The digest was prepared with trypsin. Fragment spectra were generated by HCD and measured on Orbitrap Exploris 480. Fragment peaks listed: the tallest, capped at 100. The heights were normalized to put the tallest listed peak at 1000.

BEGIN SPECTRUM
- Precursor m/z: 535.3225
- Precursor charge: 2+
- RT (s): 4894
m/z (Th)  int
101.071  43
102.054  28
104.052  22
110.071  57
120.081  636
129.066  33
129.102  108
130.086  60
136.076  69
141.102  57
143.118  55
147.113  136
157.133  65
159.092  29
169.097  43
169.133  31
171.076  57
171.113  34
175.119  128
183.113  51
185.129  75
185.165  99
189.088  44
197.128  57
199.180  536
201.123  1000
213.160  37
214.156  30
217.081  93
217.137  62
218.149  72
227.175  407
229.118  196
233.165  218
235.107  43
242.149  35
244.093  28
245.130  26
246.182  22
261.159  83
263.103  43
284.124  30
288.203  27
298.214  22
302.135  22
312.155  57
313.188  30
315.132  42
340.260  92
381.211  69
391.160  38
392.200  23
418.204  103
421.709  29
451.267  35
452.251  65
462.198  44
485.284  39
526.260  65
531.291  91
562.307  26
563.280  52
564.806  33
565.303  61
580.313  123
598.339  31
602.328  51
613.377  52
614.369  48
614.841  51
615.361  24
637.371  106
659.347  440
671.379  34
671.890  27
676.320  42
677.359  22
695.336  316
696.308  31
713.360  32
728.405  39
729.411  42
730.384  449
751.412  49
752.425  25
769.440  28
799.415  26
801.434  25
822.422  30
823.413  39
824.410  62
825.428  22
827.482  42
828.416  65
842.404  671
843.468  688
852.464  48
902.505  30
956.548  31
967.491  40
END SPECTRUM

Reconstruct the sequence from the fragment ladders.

From precursor m/z 535.3225 and charge 2+, the neutral mass comes to 1068.630 Da.

y series, C-terminal residue first, counted from water plus a proton (19.018):
y1 175.119: +156.101 = R
y? 418.204: +243.085 = a gap that could be D + Q, or E + N, or G + W
y? 531.291: +113.087 = L/I
y? 602.328: +71.037 = A
y? 659.347: +57.019 = G
y? 730.384: +71.037 = A
y? 843.468: +113.084 = L/I
y? 956.548: +113.080 = L/I
Between the last y ion and the whole peptide (MH+): 113.09 = L/I

b series, read from the N-terminus, beginning at a proton (1.007):
b2 227.175: +226.168 = a gap consistent with L/I + L/I
b3 340.260: +113.085 = L/I

These steps get as far as LLLAGAL[243.085 Da]R, leaving the gaps open. I and L are not distinguished.

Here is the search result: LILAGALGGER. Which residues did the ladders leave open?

- GGE: calculated 243.086, observed 243.085
Peptide mass: 1068.629 Da (calculated).

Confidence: 99%
Peak identities:
E immonium	102.054
y1	175.119
a2	199.180
b2	227.175
LAG internal	242.149
GGE internal	244.093
ILA internal	298.214
LAGA internal	313.188
b3	340.260
y4	418.204
y5	531.291
y6	602.328
y7	659.347
y8-NH3	713.360
y8	730.384
y9	843.468
y10	956.548
Probable second peptide in the scan: TDTNPFFVK, 2+, precursor 534.77. Ions: y1 147.113, b2 217.081, y2 246.182, y5 637.371, y6 751.412, y7 852.464, y8 967.491